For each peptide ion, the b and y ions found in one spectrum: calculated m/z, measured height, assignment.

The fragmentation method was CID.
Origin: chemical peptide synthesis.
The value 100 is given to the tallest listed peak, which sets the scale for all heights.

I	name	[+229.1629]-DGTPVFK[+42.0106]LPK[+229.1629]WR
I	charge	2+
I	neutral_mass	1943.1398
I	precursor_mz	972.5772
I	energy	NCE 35
345.1971 (18.0) = b1
361.1983 (3.0) = y2
402.2186 (12.0) = b2
503.2663 (44.0) = b3
549.8529 (3.0) = y6(2+)
600.3190 (5.0) = b4
613.8528 (4.0) = b9(2+)
623.3871 (7.0) = y7(2+)
672.9213 (5.0) = y8(2+)
699.3875 (25.0) = b5
718.4562 (5.0) = y3
721.4477 (49.0) = y9(2+)
771.9716 (5.0) = y10(2+)
792.4817 (11.0) = b10(2+)
800.4822 (81.0) = y11(2+)
815.5089 (92.0) = y4
846.4559 (24.0) = b6
885.5214 (20.0) = b11(2+)
928.5930 (59.0) = y5
1016.5614 (41.0) = b7
1098.6985 (27.0) = y6
1129.6455 (45.0) = b8
1226.6982 (2.0) = b9
1245.7670 (42.0) = y7
1344.8353 (6.0) = y8
1441.8881 (100.0) = y9
1542.9358 (5.0) = y10
1583.9562 (2.0) = b10
1599.9573 (22.0) = y11
1770.0354 (10.0) = b11
$$$$

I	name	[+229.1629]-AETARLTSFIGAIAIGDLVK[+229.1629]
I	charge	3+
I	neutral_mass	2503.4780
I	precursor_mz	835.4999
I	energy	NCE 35
301.2073 (3.7) = b1
376.2757 (38.3) = y1
380.7419 (1.2) = y5(2+)
430.2499 (2.5) = b2
475.3441 (13.6) = y2
529.3445 (7.4) = y8(2+)
531.2976 (3.7) = b3
588.4282 (19.8) = y3
602.3347 (3.7) = b4
603.8376 (4.9) = b9(2+)
649.9159 (3.7) = y11(2+)
660.3797 (14.8) = b10(2+)
688.8904 (16.1) = b11(2+)
703.4551 (19.8) = y4
723.4501 (12.3) = y12(2+)
724.4089 (49.4) = b12(2+)
758.4358 (8.6) = b5
760.4766 (44.4) = y5
766.9661 (9.9) = y13(2+)
780.9510 (50.6) = b13(2+)
816.4695 (74.1) = b14(2+)
817.4899 (60.5) = y14(2+)
871.5199 (3.7) = b6
873.5607 (54.3) = y6
874.0320 (13.6) = y15(2+)
901.5223 (22.2) = b16(2+)
944.5978 (100.0) = y7
952.0825 (2.5) = y16(2+)
959.0358 (28.4) = b17(2+)
972.5676 (4.9) = b7
987.6011 (6.2) = y17(2+)
1015.5778 (28.4) = b18(2+)
1038.1249 (4.9) = y18(2+)
1057.6819 (4.9) = y8
1059.5996 (8.6) = b8
1065.1121 (27.1) = b19(2+)
1102.6462 (1.2) = y19(2+)
1128.7190 (3.7) = y9
1185.7405 (4.9) = y10
1206.6680 (1.2) = b9
1319.7521 (2.5) = b10
1445.8929 (1.2) = y12
1447.8107 (1.2) = b12
$$$$

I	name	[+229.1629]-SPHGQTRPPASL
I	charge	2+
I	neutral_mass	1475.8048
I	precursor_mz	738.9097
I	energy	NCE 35
317.2022 (33.3) = b1
371.2163 (3.7) = y7(2+)
387.2238 (7.4) = y4
414.2550 (3.7) = b2
484.2766 (59.3) = y5
497.2750 (48.1) = b7(2+)
532.2858 (11.1) = y10(2+)
545.8014 (3.7) = b8(2+)
551.3139 (22.2) = b3
580.8122 (22.2) = y11(2+)
594.3278 (7.4) = b9(2+)
608.3354 (18.5) = b4
629.8463 (7.4) = b10(2+)
640.3777 (14.8) = y6
673.3624 (62.9) = b11(2+)
837.4417 (3.7) = b6
869.4839 (7.4) = y8
926.5054 (40.7) = y9
993.5427 (33.3) = b7
1063.5643 (11.1) = y10
1160.6171 (100.0) = y11
$$$$

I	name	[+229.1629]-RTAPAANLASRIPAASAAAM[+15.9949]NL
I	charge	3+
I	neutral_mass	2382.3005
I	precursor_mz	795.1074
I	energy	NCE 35
393.1802 (6.2) = y3
456.2667 (7.7) = b7(2+)
464.2173 (6.2) = y4
487.3190 (1.5) = b2
512.8087 (7.7) = b8(2+)
535.2545 (3.1) = y5
548.3273 (12.3) = b9(2+)
558.3561 (3.1) = b3
591.8433 (41.5) = b10(2+)
601.3215 (3.1) = y12(2+)
606.2916 (4.6) = y6
644.8375 (4.6) = y13(2+)
655.4089 (7.7) = b4
669.8938 (30.8) = b11(2+)
680.3561 (9.2) = y14(2+)
693.3236 (9.2) = y7
726.4460 (63.1) = b5
736.8981 (10.8) = y15(2+)
764.3607 (13.9) = y8
810.4808 (10.8) = b14(2+)
845.9993 (35.4) = b15(2+)
864.9567 (1.5) = y18(2+)
889.5154 (21.5) = b16(2+)
911.5260 (6.2) = b7
913.4831 (3.1) = y19(2+)
925.0339 (60.0) = b17(2+)
932.4506 (18.5) = y10
949.0016 (1.5) = y20(2+)
960.5525 (56.9) = b18(2+)
996.0710 (100.0) = b19(2+)
999.5255 (4.6) = y21(2+)
1024.6101 (3.1) = b8
1045.5347 (4.6) = y11
1069.5887 (60.0) = b20(2+)
1095.6472 (6.2) = b9
1126.6102 (9.2) = b21(2+)
1201.6357 (1.5) = y12
1288.6678 (3.1) = y13
1359.7050 (4.6) = y14
$$$$

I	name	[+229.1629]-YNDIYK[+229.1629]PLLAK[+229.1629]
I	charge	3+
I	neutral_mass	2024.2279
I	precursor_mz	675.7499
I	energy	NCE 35
376.2757 (15.0) = y1
393.2336 (7.0) = b1
447.3128 (24.0) = y2
507.2765 (6.0) = b2
560.3969 (20.0) = y3
564.3995 (13.0) = y6(2+)
622.3034 (90.0) = b3
628.3580 (84.0) = b6(2+)
645.9311 (12.0) = y7(2+)
676.8843 (1.0) = b7(2+)
702.4731 (84.0) = y8(2+)
733.4264 (19.0) = b8(2+)
735.3875 (12.0) = b4
759.9866 (9.0) = y9(2+)
770.5338 (100.0) = y5
789.9684 (18.0) = b9(2+)
817.0081 (24.0) = y10(2+)
825.4870 (10.0) = b10(2+)
898.4508 (45.0) = b5
1127.7916 (2.0) = y6
1255.7087 (3.0) = b6
1290.8550 (1.0) = y7
$$$$

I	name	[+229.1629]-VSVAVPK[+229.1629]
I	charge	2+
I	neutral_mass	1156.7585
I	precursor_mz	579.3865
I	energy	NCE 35
329.2386 (18.0) = b1
376.2757 (7.0) = y1
416.2707 (15.0) = b2
473.3285 (100.0) = y2
515.3391 (20.0) = b3
572.3969 (8.0) = y3
586.3762 (30.0) = b4
643.4340 (24.0) = y4
685.4446 (55.0) = b5
742.5024 (9.0) = y5
829.5345 (31.0) = y6
$$$$

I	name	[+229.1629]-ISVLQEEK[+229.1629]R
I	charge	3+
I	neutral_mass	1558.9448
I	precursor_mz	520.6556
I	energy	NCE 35
175.1190 (4.8) = y1
266.6920 (100.0) = y2(2+)
331.2133 (15.5) = y3(2+)
343.2543 (6.0) = b1
395.7346 (1.2) = y4(2+)
430.2863 (6.0) = b2
459.7639 (2.4) = y5(2+)
529.3547 (14.3) = b3
532.3768 (2.4) = y2
565.8402 (3.6) = y7(2+)
609.3562 (19.0) = y8(2+)
642.4388 (13.1) = b4
693.4238 (29.8) = b8(2+)
770.4974 (4.8) = b5
899.5400 (7.1) = b6
1028.5825 (9.5) = b7
$$$$

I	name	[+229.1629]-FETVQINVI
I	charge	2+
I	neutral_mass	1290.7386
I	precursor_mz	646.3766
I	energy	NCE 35
345.2133 (25.0) = y3
586.3559 (25.0) = y5
706.3973 (50.0) = b4
834.4559 (75.0) = b5
947.5400 (100.0) = b6
1061.5829 (50.0) = b7
$$$$

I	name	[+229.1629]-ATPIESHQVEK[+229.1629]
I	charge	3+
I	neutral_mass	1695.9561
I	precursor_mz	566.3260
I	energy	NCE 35
301.2073 (2.0) = b1
366.7263 (3.0) = y4(2+)
376.2757 (19.0) = y1
402.2550 (5.0) = b2
435.2558 (11.0) = y5(2+)
478.7718 (33.0) = y6(2+)
483.2663 (26.0) = b7(2+)
499.3078 (1.0) = b3
505.3183 (54.0) = y2
543.2931 (4.0) = y7(2+)
547.2956 (100.0) = b8(2+)
596.8298 (39.0) = b9(2+)
604.3867 (77.0) = y3
612.3918 (6.0) = b4
648.3615 (5.0) = y9(2+)
661.3511 (18.0) = b10(2+)
698.8853 (3.0) = y10(2+)
732.4453 (38.0) = y4
741.4344 (41.0) = b5
828.4664 (26.0) = b6
869.5042 (1.0) = y5
965.5254 (10.0) = b7
$$$$